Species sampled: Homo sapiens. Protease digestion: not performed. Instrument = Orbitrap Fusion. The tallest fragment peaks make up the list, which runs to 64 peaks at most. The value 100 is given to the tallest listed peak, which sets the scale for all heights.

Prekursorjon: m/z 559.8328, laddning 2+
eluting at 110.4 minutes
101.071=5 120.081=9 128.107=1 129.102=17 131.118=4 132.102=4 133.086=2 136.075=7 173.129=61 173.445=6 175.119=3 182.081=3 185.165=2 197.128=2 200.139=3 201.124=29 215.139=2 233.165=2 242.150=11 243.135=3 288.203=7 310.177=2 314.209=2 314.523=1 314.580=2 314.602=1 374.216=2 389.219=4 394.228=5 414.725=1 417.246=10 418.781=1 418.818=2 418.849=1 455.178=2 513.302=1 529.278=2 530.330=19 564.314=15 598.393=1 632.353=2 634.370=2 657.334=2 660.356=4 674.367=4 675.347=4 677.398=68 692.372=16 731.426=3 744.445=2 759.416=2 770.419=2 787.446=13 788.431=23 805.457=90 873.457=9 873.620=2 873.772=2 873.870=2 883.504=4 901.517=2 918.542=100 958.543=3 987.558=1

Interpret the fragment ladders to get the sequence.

The precursor's neutral mass is 1117.651 Da, given m/z 559.8328 and charge 2+.

In the y series, reading runs from the C-terminus and begins at water plus a proton (19.018):
y1 132.102: +113.084 = L/I
y2 288.203: +156.101 = R
y3 417.246: +129.043 = E
y4 530.330: +113.084 = L/I
y5 677.398: +147.068 = F
y6 805.457: +128.059 = Q
y7 918.542: +113.085 = L/I
Beyond the last y ion, up to the whole peptide (MH+): 200.12 = tentatively L/I + S, or T + V, order unknown

Beginning at a proton (1.007), read the b ions from the N-terminus:
b2 201.124: +200.117 = tentatively L/I + S, or T + V, order unknown
b3 314.209: +113.085 = L/I
b? 987.558: +673.349 = a gap, left open
The whole peptide (MH+ - H2O) lies 113.09 above the last b ion, matching L/I

That gives {200.117}LQFLERL; these steps do not settle the rest. I and L are not distinguished.

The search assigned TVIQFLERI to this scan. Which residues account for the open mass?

TV weighs 200.116, for the gap of 200.117.
Its calculated mass is 1117.650 Da, and the precursor gives 1117.651.

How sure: 99%
Interpreted peaks: {"101.071": "imm Q", "120.081": "imm F", "132.102": "y1", "173.129": "a2", "201.124": "b2", "215.139": "internal-LE-CO", "242.150": "internal-IQ", "243.135": "internal-LE", "288.203": "y2", "314.209": "b3", "389.219": "internal-IQF", "394.228": "y6-H2O++", "417.246": "y3", "513.302": "y4-NH3", "530.330": "y4", "677.398": "y5", "787.446": "y6-H2O", "788.431": "y6-NH3", "805.457": "y6", "901.517": "y7-NH3", "918.542": "y7", "987.558": "b8"}